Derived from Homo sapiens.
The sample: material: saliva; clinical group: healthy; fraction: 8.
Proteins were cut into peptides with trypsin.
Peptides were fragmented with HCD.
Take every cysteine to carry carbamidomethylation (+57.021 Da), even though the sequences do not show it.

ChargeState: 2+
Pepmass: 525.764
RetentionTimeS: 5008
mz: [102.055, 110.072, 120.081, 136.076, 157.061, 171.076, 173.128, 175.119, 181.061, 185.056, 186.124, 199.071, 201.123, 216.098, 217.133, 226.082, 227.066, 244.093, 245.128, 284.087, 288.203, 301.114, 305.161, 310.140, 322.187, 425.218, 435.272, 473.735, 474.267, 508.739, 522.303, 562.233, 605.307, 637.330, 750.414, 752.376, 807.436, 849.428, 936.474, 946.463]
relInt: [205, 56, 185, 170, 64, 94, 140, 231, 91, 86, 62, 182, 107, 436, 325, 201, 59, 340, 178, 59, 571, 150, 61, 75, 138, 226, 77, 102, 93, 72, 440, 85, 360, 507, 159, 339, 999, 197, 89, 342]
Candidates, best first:
1. NQ[+0.9840]GLDSLFR | 70%
2. N[+0.9840]QGLDSLFR | 30%
Protein: Sciellin (SCEL, O95171); Residues: 267-275; Organism: Homo sapiens; Neutral mass: 1049.513 Da
Matched peaks (first sequence):
- 175.119: y1
- 322.187: y2
- 435.272: y3
- 522.303: y4
- 637.330: y5
- 750.414: y6
- 807.436: y7
- 936.474: y8
- 244.093: b2
- 301.114: b3
- 305.161: y2-17
- 226.082: b2-18
- 227.066: b2-17
- 284.087: b3-17
- 216.098: a2
- 173.128: int SL-28
- 201.123: int SL
- 120.081: imm(F)